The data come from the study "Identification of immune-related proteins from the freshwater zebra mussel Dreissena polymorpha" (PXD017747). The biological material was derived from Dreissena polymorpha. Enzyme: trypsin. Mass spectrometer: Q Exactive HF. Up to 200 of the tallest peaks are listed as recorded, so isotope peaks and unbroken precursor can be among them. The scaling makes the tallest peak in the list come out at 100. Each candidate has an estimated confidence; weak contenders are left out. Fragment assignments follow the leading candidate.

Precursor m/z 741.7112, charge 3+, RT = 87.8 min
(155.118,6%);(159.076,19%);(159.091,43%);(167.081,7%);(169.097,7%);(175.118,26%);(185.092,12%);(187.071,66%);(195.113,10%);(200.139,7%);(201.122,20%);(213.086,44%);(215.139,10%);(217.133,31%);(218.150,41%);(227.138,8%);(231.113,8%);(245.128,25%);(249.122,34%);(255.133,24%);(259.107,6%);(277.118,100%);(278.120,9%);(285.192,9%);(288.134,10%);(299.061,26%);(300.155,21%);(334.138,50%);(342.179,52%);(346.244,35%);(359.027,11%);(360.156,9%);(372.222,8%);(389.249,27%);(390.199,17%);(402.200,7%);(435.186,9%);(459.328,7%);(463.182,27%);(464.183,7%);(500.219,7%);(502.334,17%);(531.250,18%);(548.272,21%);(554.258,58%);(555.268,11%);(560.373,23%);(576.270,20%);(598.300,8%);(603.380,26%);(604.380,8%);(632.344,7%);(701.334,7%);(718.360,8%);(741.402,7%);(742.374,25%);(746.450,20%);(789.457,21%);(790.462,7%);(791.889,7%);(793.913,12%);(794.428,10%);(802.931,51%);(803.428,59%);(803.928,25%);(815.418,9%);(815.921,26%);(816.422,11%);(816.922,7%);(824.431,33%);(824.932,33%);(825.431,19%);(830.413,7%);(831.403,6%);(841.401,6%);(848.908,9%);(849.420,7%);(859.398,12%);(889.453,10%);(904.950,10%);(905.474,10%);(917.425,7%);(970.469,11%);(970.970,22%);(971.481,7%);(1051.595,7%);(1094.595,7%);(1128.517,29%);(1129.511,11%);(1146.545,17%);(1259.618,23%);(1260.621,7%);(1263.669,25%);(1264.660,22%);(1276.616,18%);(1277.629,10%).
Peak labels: -
Candidates, best first: unassigned